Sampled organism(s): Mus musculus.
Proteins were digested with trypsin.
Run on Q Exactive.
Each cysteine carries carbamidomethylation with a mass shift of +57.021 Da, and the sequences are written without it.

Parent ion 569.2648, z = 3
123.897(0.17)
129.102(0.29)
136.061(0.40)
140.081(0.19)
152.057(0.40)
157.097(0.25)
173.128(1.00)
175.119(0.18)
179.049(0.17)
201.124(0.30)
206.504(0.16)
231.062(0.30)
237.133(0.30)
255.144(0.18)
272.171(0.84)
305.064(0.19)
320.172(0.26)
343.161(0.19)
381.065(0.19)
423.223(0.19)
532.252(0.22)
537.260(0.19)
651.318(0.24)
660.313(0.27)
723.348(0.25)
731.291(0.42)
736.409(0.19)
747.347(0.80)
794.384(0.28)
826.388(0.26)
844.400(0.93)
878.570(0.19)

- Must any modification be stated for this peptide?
  Yes, report phosphorylation on S2.

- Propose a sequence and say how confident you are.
  1. HS[Phospho]LPFSLPSQMEPR, probability 98%

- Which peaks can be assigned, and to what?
  internal SL-CO at 173.13; y7 at 844.40; y2 at 272.17; y6 at 747.35; b6-H2O at 731.29; internal SL at 201.12; y5 at 660.31; b3-H3PO4 at 320.17; y7-H2O at 826.39; b6-H3PO4 at 651.32; y4 at 532.25; b2 at 305.06; y1 at 175.12; y2-NH3 at 255.14

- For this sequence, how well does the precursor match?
  m/z calculated: 569.2638. Resulting error: +1.8 ppm.